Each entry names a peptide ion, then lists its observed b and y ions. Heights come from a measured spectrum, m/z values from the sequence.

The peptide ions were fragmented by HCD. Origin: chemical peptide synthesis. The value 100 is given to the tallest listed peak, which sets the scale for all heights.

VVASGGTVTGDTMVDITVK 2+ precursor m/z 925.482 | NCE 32
147.113 ... 20 y1
199.144 ... 75 b2
246.181 ... 9 y2
270.181 ... 22 b3
347.229 ... 34 y3
357.213 ... 9 b4
460.313 ... 27 y4
572.304 ... 11 b7
575.340 ... 27 y5
674.408 ... 19 y6
772.420 ... 4 b9
805.449 ... 6 y7
906.496 ... 23 y8
1021.523 ... 14 y9
1078.545 ... 64 y10
1179.593 ... 100 y11
1278.661 ... 31 y12
1379.709 ... 15 y13
1436.730 ... 18 y14
1493.752 ... 22 y15
1580.784 ... 19 y16
1651.821 ... 19 y17

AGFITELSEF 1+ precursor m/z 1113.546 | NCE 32
166.086 ... 4 y1
276.134 ... 100 b3
295.129 ... 8 y2
382.161 ... 9 y3
389.218 ... 39 b4
490.266 ... 35 b5
495.245 ... 8 y4
619.309 ... 60 b6
725.335 ... 4 y6
732.393 ... 20 b7
819.425 ... 10 b8

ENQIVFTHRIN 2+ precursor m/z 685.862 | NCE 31
244.093 ... 11 b2
372.151 ... 61 b3
394.214 ... 3 y6^2
402.246 ... 16 y3
443.748 ... 5 y7^2
485.235 ... 21 b4
500.290 ... 5 y8^2
539.305 ... 21 y4
563.294 ... 11 b9^2
564.320 ... 5 y9^2
584.304 ... 11 b5
621.341 ... 5 y10^2
640.353 ... 39 y5
787.421 ... 100 y6
886.489 ... 97 y7
999.573 ... 39 y8
1127.632 ... 8 y9